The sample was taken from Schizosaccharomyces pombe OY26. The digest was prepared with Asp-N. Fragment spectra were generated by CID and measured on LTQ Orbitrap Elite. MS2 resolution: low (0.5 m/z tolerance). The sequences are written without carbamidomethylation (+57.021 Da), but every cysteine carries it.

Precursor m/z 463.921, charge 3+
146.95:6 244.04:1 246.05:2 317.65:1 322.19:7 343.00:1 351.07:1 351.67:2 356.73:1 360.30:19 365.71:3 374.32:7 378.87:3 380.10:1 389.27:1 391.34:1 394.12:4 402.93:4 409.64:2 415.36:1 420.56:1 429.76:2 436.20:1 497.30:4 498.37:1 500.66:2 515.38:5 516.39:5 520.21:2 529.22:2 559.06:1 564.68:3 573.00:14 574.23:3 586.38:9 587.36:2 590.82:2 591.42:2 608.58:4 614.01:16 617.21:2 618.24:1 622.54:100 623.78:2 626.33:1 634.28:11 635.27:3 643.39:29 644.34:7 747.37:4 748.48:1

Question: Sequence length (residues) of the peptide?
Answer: 12 residues.

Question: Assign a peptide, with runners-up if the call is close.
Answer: DKFENLGARLVQ
Reliability: secure

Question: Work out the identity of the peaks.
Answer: 622.54: b11++, 643.39: y6, 573.00: b10++, 634.28: b5, 586.38: y5, 374.32: b6++, 322.19: y6++, 644.34: y6 13C, 146.95: y1, 516.39: b9++, 515.38: y4, 497.30: y4-H2O, 747.37: b6, 402.93: b7++, 635.27: b5 13C, 378.87: y7++, 587.36: y5 13C, 498.37: y4-H2O 13C, 748.48: b6 13C

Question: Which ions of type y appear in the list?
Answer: y1, y4, y5, y6 and y7.

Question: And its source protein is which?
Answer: Heat shock protein 60, mitochondrial (hsp60, Q09864), residues 95 to 106.

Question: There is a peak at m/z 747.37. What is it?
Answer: The signal at m/z 747.37 is annotated b6: the first 6 residues (DKFENL), charge 1+.